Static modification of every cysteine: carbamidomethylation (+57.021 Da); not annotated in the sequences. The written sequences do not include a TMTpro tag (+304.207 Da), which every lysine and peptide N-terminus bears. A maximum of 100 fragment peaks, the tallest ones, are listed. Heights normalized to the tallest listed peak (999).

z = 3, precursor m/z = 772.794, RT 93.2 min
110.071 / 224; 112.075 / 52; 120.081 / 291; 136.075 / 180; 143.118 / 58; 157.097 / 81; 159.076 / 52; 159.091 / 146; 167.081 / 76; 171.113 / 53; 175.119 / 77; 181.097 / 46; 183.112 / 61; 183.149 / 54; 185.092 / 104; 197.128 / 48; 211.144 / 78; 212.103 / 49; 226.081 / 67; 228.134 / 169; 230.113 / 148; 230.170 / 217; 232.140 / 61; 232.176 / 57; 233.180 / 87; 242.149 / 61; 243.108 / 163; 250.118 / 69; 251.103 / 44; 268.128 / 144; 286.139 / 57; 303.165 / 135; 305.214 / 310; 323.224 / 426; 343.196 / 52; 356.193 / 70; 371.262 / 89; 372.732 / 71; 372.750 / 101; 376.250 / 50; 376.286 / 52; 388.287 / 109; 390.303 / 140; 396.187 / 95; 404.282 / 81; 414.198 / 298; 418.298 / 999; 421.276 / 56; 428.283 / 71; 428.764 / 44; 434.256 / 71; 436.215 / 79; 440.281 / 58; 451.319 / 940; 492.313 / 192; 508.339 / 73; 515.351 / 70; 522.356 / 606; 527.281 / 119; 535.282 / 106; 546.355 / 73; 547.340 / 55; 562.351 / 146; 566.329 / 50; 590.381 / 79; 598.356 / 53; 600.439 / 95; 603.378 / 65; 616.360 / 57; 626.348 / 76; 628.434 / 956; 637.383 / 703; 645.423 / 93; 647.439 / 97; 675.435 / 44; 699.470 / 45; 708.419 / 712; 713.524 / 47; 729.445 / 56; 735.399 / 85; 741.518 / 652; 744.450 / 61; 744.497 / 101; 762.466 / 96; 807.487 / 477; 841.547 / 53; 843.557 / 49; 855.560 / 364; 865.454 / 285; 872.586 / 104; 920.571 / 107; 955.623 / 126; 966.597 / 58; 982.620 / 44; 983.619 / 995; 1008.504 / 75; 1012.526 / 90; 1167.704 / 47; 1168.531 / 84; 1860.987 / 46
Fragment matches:
y1 +K	451.319
y2 +A	522.356
y3 +N[Deamidated]	637.383
y4 +A	708.419
y5 +V	807.487
y6 +I	920.571
b1 +L	418.298
b2 +P	515.351
b3 +I	628.434
b4 +L	741.518
b5 +N	855.560
b6 +Q	983.619
b8 +PS	1167.704
b6-NH3	966.597
a1	390.303
a3	600.439
a4	713.524
a6	955.623
internal-VA-CO	143.118
internal-PS-CO	157.097
internal-PS-H2O	167.081
internal-VA	171.113
internal-PI-CO	183.149
internal-PS	185.092
internal-PI	211.144
internal-TQ-H2O	212.103
internal-LN	228.134
internal-TQ	230.113
internal-QI	242.149
internal-NQ	243.108
internal-PST-H2O	268.128
internal-PST	286.139
internal-TQI	343.196
internal-LNQ	356.193
internal-QPST	414.198
internal-PSTQI	527.281
internal-PILNQ	566.329
internal-PSTQIV	626.348
tag ion	305.214
Peptide candidates:
1. LPILNQPSTQIVAN[Deamidated]AK	confident, 99%
Chemical formula: C92[13C]14H180N22[15N]4O30
Calculated monoisotopic mass: 2315.3710 Da
Protein: Perilipin-2 (PLIN2, Q99541)
Precursor neutral mass: 2315.360 Da
Residues whose order the peaks leave open: P7-S8, T9-Q10

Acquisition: The specimen is from Homo sapiens. The digest was prepared with trypsin. MS instrument: Orbitrap Exploris 480 | fragmentation: HCD.